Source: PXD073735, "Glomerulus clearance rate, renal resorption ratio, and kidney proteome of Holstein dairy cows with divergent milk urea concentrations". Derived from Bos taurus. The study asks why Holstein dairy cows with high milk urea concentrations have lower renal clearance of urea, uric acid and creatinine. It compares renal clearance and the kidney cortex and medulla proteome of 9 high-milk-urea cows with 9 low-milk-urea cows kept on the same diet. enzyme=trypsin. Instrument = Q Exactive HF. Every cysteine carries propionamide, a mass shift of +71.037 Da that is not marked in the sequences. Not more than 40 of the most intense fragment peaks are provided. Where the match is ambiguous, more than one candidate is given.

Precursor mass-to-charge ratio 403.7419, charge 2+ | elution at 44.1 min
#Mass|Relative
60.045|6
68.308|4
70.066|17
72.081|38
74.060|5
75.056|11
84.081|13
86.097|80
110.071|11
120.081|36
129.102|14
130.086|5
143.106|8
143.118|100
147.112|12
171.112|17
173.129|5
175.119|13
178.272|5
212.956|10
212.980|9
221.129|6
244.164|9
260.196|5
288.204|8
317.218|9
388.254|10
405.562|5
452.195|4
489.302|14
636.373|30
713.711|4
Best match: GIFTAGLK [firm, 99%]
Modifications: none | Formula: C38H63N9O10 | Error: -0.7 ppm | Matched intensity: 67% | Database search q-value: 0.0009 | Protein: Phosphatidate cytidylyltransferase, mitochondrial (TAMM41, Q32L81) | Position in protein: 306-313 | Taxon: Bos taurus
Assignments: imm(T) at 74.060, imm(K-NH3) at 84.081, imm(L/I) at 86.097, imm(F) at 120.081, y1-H2O at 129.102, y1-NH3 at 130.086, a2 at 143.118, y1 at 147.112, b2 at 171.112, y2 at 260.196, y3 at 317.218, y4 at 388.254, y5 at 489.302, y6 at 636.373